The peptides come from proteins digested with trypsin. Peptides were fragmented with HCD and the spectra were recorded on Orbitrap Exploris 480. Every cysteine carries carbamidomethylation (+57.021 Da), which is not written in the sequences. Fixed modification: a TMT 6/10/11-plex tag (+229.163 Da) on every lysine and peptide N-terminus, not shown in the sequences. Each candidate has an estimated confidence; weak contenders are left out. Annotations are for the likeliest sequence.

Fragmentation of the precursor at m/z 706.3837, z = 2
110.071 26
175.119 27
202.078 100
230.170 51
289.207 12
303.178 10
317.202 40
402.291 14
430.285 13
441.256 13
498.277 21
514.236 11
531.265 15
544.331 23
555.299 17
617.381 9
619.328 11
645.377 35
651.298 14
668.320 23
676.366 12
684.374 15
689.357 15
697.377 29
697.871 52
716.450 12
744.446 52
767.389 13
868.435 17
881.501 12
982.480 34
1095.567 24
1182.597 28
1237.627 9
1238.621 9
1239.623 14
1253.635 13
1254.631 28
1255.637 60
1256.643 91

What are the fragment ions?
y1 +R: 175.119
y2 +Q: 303.178
y4 +NN: 531.265
y5 +H: 668.320
y6 +V: 767.389
y7 +T: 868.435
y8 +N: 982.480
y9 +I: 1095.567
b1 +S: 317.202
b2 +I: 430.285
b3 +N: 544.331
b4 +T: 645.377
b5 +V: 744.446
b6 +H: 881.501
b6^2: 441.256
b7^2 +N: 498.277
b8^2 +N: 555.299
b9^2 +Q: 619.328
y4-NH3: 514.236
y5-NH3: 651.298
a1: 289.207
a2: 402.291
a4: 617.381
a5: 716.450
prec-H2O^2: 697.377
prec-NH3^2: 697.871
imm H: 110.071
whole tag: 230.170

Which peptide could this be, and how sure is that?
{"SINTVHNNQR": 0.99}

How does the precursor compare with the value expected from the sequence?
The calculated value is m/z 706.3838, and the resulting error is -0.2 ppm.

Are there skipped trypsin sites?
Missed cleavages: none.